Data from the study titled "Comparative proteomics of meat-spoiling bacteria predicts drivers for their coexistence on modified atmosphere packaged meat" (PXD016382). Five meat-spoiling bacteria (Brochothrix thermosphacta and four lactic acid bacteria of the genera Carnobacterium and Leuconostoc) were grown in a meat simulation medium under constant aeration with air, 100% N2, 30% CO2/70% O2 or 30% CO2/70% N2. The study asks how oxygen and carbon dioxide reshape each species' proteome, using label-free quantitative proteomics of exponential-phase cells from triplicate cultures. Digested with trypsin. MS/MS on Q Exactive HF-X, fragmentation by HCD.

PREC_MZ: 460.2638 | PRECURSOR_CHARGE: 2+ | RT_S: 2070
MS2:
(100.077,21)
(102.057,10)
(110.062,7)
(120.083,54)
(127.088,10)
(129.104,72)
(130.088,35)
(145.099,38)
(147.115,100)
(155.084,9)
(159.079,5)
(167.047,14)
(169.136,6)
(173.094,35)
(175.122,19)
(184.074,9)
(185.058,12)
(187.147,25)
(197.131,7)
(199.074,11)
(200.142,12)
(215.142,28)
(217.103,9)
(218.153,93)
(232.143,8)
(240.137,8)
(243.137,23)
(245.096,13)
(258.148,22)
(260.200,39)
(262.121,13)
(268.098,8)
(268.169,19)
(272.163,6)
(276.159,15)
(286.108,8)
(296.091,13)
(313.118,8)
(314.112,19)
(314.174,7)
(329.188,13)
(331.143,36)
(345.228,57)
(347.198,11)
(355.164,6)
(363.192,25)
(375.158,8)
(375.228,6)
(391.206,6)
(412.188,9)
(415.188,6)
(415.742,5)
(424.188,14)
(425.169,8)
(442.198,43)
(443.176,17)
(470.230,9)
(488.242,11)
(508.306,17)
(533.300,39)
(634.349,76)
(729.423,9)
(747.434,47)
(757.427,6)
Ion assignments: 147.115 (y1 +K); 260.200 (y2 +L); 375.228 (y3 +D); 533.300 (y5 +GT); 634.349 (y6 +T); 747.434 (y7 +L); 173.094 (b2 +AT); 129.104 (y1-H2O); 130.088 (y1-NH3); 258.148 (y5-H2O^2+); 729.423 (y7-H2O); 415.742 (y8-H2O^2+); 155.084 (b2-H2O); 268.169 (b3-H2O); 145.099 (a2); 272.163 (int(LTG)); 375.158 (int(TGTD))
Peptide candidates:
* ATLTGTDLK	very strong, 99%
Monoisotopic mass: 918.5022 Da
Mass error: +11.8 ppm
Explained intensity: 42%
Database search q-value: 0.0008
Taxon: Carnobacterium maltaromaticum
Neutral mass: 918.513 Da